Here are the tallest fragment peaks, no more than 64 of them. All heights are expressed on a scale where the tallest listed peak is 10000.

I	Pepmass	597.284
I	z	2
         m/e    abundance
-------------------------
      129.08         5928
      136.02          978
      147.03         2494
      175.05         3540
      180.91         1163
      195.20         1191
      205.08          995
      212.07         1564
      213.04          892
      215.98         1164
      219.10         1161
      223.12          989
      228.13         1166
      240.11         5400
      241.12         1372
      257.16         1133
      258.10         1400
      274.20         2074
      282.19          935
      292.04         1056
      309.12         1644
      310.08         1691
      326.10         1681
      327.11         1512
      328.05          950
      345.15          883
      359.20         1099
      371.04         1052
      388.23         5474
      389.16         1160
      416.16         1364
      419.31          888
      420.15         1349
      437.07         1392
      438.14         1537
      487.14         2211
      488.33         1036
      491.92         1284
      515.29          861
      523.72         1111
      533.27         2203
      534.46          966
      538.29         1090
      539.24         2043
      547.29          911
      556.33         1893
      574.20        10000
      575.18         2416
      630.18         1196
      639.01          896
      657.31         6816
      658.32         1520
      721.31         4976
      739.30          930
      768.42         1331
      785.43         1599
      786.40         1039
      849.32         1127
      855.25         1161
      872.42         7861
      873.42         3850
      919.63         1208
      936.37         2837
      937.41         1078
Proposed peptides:
1. EQSQM[Oxidation]SVNVR [0.99]
Molecular formula: C46H80N16O19S
Share of listed intensity explained: 35%
Source protein: Threonine--tRNA ligase, mitochondrial (Tars2, Q68FW7)
Annotation: y5 at 574.20; y3 at 388.23; b2-H2O at 240.11; y6 at 721.31; y1 at 175.05; y8 at 936.37; y5 isotope at 575.18; y4 at 487.14; y2 at 274.20; b2 at 258.10; y3 isotope at 389.16; y7 at 849.32; y8 isotope at 937.41; b3 at 345.15

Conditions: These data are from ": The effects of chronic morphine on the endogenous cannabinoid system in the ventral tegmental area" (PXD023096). organism=Rattus norvegicus. Sample conditions: strain: Sprague Dawley; material: ventral tegmental area tissue; extract: RIPA lysate, SDS-PAGE in-gel trypsin digest. The measurements were made on Orbitrap Fusion Lumos. Fragment tolerance: 0.5 m/z.